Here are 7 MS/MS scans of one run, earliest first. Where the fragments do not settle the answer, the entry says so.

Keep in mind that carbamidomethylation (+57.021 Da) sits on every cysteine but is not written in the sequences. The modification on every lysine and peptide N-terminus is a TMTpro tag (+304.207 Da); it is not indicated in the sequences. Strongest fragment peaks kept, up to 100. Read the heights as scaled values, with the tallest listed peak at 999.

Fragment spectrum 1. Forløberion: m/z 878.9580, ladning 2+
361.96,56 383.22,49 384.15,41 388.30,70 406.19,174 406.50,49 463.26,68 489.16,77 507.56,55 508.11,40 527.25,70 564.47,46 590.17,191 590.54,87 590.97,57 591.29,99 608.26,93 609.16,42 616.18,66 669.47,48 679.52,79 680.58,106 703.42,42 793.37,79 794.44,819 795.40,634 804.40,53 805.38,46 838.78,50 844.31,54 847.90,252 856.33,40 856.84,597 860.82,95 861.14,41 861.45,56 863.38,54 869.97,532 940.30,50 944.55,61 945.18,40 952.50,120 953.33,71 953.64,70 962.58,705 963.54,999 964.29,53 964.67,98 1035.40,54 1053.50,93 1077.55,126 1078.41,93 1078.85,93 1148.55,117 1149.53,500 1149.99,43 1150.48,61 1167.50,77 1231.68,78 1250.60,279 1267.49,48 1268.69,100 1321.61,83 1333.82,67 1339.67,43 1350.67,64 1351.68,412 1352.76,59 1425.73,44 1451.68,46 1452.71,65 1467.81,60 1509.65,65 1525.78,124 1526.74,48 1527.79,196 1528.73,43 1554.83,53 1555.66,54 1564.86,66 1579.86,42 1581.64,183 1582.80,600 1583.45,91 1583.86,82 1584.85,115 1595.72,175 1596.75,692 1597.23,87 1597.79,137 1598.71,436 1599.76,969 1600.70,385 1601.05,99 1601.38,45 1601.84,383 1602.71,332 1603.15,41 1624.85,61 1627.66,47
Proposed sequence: TTTADSATITAQDR via the M+1 peak [0.99]
Calculated mass: 1754.8971 Da; Backbone bonds with an ion: 8 of 13; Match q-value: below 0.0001
Assignments: 794.44 -> b5, 962.58 -> y9, 590.17 -> y5, 1581.64 -> b13, 406.19 -> b1, 1077.55 -> y10, 952.50 -> b7, 1148.55 -> y11, 608.26 -> b3, 1078.41 -> y10 isotope, 1053.50 -> b8, 679.52 -> b4, 1231.68 -> y12-H2O, 953.33 -> b7 isotope, 1564.86 -> b13-NH3, 1350.67 -> y13, 944.55 -> y9-H2O, 863.38 -> b6-H2O, 1035.40 -> b8-H2O, 804.40 -> y7, 609.16 -> b3 isotope, 703.42 -> y6

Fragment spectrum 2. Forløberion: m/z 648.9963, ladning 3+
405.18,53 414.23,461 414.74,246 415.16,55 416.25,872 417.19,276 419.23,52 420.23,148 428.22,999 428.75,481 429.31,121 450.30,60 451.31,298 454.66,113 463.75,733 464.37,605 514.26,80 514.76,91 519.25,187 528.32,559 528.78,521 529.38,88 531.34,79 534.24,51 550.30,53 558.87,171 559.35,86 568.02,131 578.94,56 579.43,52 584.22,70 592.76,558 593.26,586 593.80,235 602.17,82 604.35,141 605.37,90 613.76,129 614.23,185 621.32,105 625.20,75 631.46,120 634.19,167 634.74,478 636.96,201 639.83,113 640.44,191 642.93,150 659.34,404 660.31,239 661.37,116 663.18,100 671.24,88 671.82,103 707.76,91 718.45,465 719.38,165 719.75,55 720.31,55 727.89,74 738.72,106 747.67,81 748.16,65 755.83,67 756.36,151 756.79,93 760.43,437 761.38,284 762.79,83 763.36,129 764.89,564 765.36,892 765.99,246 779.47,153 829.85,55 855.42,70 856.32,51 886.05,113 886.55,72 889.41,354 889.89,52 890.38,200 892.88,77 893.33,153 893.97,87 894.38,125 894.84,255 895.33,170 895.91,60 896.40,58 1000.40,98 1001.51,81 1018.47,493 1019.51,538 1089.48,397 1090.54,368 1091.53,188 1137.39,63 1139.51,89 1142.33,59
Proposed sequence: DALGGHAEETGADAGLR via the M+1 peak [0.99]
Calculated mass: 1942.9669 Da; Backbone bonds with an ion: 11 of 16; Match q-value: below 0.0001
Assignments: 428.22 -> b6++, 765.36 -> b13++, 416.25 -> y4, 463.75 -> b7++, 593.26 -> b9++, 528.32 -> b8++, 1018.47 -> y10, 718.45 -> b5, 760.43 -> y8, 659.34 -> y7, 1089.48 -> y11, 889.41 -> y9, 417.19 -> y4 isotope, 719.38 -> b5 isotope, 420.23 -> b1, 604.35 -> b3, 613.76 -> y12++, 763.36 -> y16++, 671.82 -> b11++, 602.17 -> y6, 514.26 -> y5-NH3, 531.34 -> y5, 855.42 -> b6, 755.83 -> b13-H2O++

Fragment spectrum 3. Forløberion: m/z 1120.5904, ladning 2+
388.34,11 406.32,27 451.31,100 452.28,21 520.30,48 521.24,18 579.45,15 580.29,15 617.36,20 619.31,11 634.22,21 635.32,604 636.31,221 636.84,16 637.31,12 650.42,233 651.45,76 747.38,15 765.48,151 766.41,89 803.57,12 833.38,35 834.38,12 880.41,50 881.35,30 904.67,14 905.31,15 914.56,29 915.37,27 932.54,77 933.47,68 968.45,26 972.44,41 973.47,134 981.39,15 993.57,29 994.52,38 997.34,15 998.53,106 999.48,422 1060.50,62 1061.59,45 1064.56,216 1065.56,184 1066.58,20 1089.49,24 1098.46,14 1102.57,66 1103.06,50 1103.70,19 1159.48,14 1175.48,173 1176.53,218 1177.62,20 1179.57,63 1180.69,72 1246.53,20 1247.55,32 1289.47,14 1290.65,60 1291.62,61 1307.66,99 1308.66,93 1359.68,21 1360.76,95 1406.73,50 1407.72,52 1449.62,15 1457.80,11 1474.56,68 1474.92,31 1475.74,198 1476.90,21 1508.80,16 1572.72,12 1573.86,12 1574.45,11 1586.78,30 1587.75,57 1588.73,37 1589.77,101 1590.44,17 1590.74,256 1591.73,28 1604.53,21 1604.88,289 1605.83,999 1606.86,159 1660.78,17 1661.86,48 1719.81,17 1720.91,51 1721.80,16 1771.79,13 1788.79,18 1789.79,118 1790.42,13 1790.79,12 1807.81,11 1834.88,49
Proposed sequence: TNDPTVQDALDDAQK via the M+1 peak [0.70]; TNDPTVQ[Deamidated]DALDDAQK [0.25]
A deamidated peptide is hard to tell from a heavier isotope of the unmodified one.
Assignments, taking the likeliest candidate: 635.32 -> b3, 1604.88 -> y12, 650.42 -> y3, 636.31 -> b3 isotope, 1064.56 -> y7, 1065.56 -> y7 isotope, 1175.48 -> b8, 765.48 -> y4, 1589.77 -> b12, 451.31 -> y1, 1307.66 -> y9, 1308.66 -> y9 isotope, 766.41 -> y4 isotope, 932.54 -> b6, 651.45 -> y3 isotope, 1179.57 -> y8, 1060.50 -> b7, 1290.65 -> y9-NH3, 1587.75 -> y12-NH3, 1407.72 -> y10 isotope, 880.41 -> y5, 1406.73 -> y10, 520.30 -> b2, 1061.59 -> b7 isotope, 1588.73 -> y12-NH3 isotope, 833.38 -> b5, 881.35 -> y5 isotope, 1586.78 -> y12-H2O, 993.57 -> y6, 914.56 -> b6-H2O, 406.32 -> b1, 1359.68 -> b10, 452.28 -> y1 isotope, 617.36 -> b3-H2O, 521.24 -> b2 isotope, 1660.78 -> b13, 834.38 -> b5 isotope

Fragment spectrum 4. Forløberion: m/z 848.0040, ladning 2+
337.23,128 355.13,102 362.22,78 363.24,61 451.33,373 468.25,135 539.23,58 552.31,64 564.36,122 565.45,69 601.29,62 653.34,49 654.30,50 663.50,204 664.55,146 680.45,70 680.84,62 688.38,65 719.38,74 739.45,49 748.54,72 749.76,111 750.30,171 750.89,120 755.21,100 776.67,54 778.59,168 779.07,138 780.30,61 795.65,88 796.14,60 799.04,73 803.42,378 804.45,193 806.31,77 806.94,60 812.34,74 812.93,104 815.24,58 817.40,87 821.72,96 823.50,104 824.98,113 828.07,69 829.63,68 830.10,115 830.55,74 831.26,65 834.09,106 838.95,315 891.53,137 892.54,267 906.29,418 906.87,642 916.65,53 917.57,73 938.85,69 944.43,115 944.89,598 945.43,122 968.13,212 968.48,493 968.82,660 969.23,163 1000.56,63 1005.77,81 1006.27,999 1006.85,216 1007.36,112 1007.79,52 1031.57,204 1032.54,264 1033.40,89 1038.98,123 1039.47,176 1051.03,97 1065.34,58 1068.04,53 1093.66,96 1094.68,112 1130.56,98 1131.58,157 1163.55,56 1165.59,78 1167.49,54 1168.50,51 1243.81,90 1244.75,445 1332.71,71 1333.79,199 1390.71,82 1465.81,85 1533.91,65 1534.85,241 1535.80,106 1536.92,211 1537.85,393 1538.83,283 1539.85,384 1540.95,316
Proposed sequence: GPAASDLDVLK via the M+1 peak [0.90]
Calculated mass: 1692.9907 Da; Backbone bonds with an ion: 8 of 10; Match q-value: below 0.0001
Assignments: 803.42 -> b6, 451.33 -> y1, 838.95 -> precursor-H2O++, 1031.57 -> b8, 663.50 -> y3, 804.45 -> b6 isotope, 778.59 -> y4, 891.53 -> y5, 564.36 -> y2, 1130.56 -> b9, 1093.66 -> y7, 1243.81 -> b10, 362.22 -> b1, 1332.71 -> y10, 688.38 -> b5, 601.29 -> b4, 916.65 -> b7

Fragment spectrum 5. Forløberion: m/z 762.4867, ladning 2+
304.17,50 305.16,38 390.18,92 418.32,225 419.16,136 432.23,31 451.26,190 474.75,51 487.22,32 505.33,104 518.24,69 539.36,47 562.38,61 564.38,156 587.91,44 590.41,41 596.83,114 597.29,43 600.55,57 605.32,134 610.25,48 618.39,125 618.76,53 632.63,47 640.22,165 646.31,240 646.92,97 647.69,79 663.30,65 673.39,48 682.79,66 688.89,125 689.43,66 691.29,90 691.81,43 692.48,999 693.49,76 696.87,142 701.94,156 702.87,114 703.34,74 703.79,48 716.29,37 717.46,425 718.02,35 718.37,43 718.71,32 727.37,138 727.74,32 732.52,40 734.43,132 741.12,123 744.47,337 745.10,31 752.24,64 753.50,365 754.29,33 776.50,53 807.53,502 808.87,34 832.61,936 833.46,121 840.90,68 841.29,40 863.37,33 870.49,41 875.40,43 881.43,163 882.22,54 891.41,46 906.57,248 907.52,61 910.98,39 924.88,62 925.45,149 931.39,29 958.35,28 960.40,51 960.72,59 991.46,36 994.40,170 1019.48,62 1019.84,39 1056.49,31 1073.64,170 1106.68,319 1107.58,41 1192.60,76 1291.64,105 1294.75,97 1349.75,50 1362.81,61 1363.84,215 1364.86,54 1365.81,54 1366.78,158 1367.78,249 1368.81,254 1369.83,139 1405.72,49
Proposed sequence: LSIVN[Deamidated]GAIK [0.99]
Calculated mass: 1522.9580 Da; Backbone bonds with an ion: 7 of 8; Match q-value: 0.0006
Assignments: 692.48 -> y4, 832.61 -> b5, 807.53 -> y5, 717.46 -> b4, 753.50 -> precursor-H2O++, 1106.68 -> y8, 906.57 -> y6, 418.32 -> b1, 451.26 -> y1, 1073.64 -> b8, 564.38 -> y2, 618.39 -> b3, 833.46 -> b5 isotope, 505.33 -> b2, 390.18 -> a1, 693.49 -> y4 isotope, 907.52 -> y6 isotope, 960.72 -> b7, 600.55 -> b3-H2O, 1107.58 -> y8 isotope, 590.41 -> a3

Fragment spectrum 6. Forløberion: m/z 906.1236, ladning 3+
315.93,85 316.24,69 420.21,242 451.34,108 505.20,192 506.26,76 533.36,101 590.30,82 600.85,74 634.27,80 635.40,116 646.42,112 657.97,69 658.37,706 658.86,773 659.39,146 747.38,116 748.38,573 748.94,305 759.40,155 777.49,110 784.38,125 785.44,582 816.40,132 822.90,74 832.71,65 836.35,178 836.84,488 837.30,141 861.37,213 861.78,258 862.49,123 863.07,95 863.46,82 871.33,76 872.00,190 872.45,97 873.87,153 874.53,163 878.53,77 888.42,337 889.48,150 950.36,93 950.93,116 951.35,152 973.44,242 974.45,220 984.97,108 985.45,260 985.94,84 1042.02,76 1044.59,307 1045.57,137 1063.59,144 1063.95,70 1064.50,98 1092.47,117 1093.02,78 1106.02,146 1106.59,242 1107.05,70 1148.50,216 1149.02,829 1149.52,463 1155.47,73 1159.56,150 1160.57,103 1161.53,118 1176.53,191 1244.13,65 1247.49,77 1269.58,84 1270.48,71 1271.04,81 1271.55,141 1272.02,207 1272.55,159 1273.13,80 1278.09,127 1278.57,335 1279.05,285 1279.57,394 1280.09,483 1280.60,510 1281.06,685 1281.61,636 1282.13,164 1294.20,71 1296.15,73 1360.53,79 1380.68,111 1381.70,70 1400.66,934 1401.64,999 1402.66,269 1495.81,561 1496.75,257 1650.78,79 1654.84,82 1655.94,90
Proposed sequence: DLGPELDRDPGSSVPELESGWR via the M+1 peak [0.99]
Calculated mass: 2714.3472 Da; Backbone bonds with an ion: 15 of 21; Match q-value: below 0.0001
Assignments: 1401.64 -> y13 isotope, 1400.66 -> y13, 1149.02 -> y21++, 658.37 -> b9++, 836.84 -> y15++, 1149.52 -> b19++, 1044.59 -> b7, 985.45 -> b16++, 420.21 -> b1, 973.44 -> y8, 505.20 -> y4, 872.00 -> b14++, 1159.56 -> y10, 1106.02 -> b18++, 1063.59 -> y19++, 1271.55 -> b21++, 1045.57 -> b7 isotope, 816.40 -> b5, 1092.47 -> y20++, 747.38 -> y6, 950.93 -> y17++, 1160.57 -> y10 isotope, 533.36 -> b2, 863.07 -> b14-H2O++, 590.30 -> b3, 634.27 -> y5, 1042.02 -> b17++, 506.26 -> y4 isotope, 822.90 -> b13++, 600.85 -> b8++

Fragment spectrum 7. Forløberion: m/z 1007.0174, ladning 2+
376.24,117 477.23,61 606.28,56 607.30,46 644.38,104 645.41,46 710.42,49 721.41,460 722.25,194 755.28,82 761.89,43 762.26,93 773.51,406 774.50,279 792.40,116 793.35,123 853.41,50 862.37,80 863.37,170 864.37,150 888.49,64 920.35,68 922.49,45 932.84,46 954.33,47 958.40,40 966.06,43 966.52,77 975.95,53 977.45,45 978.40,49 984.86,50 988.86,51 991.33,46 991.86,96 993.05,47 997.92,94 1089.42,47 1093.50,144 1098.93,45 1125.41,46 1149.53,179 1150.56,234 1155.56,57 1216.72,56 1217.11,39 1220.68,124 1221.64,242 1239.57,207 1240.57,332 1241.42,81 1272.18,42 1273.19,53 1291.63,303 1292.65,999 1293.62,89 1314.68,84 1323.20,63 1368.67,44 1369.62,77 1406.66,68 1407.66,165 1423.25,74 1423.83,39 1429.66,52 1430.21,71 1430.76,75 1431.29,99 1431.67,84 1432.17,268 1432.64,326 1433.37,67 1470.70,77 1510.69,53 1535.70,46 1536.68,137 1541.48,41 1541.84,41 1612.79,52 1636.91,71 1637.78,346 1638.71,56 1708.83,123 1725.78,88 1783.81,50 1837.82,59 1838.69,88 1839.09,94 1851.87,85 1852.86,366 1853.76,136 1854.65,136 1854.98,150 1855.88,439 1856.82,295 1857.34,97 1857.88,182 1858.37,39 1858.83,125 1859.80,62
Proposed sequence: ATEDAAGGFDETAALLR via the M+1 peak [0.99]
Calculated mass: 2011.0183 Da; Backbone bonds with an ion: 12 of 16; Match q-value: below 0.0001
Assignments: 721.41 -> b4, 773.51 -> y7, 1291.63 -> y13, 1221.64 -> b10-H2O, 1239.57 -> b10, 722.25 -> b4 isotope, 1149.53 -> y11, 863.37 -> b6, 1220.68 -> y12, 376.24 -> b1, 792.40 -> b5, 644.38 -> y6, 1406.66 -> y14, 920.35 -> b7, 888.49 -> y8, 477.23 -> b2, 1837.82 -> b16, 606.28 -> b3, 645.41 -> y6 isotope, 1535.70 -> y15, 977.45 -> b8, 1368.67 -> b11

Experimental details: The sample was taken from Streptomyces formicae. Conditions of this sample: material: whole-cell biomass; medium: SFM agar; time: 5 days growth. The digest was prepared with trypsin. Instrument used: Orbitrap Eclipse. Fragmentation used: CID. The fragment scans are low resolution (about ±0.5 m/z).